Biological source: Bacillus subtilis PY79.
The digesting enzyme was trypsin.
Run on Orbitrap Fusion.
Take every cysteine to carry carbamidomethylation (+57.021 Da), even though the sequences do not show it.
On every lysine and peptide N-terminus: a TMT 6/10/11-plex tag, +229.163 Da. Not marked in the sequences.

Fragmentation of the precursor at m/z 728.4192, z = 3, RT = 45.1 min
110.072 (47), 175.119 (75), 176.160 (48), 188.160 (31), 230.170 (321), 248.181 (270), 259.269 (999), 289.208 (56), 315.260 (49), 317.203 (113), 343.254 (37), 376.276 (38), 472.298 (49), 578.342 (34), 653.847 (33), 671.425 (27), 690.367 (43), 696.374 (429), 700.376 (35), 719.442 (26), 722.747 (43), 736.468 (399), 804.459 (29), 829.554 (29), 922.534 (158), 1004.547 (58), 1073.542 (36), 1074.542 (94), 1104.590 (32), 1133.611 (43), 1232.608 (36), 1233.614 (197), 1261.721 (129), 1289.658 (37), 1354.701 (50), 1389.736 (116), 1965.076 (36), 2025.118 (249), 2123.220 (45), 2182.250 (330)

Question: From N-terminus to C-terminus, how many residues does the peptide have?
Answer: Its length is 13 residues.

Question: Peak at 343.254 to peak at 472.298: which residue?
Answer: Delta = 129.044; match: glutamate (E) (residue mass 129.043).

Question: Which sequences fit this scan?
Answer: LEKPYGDAN(deam)GFKR
Match confidence: 99%
Also possible: none in contention

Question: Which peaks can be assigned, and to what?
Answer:
y4	736.468
intact tag	230.170
y6	922.534
b7	1261.721
y1	175.119
y10	1354.701
b2	472.298
a1	315.260
parent-NH3+++	722.747
b1	343.254
b3	829.554
y4-NH3	719.442

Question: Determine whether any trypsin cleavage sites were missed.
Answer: 1 missed, following K12.

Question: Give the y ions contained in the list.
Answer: y1, y4, y6 and y10.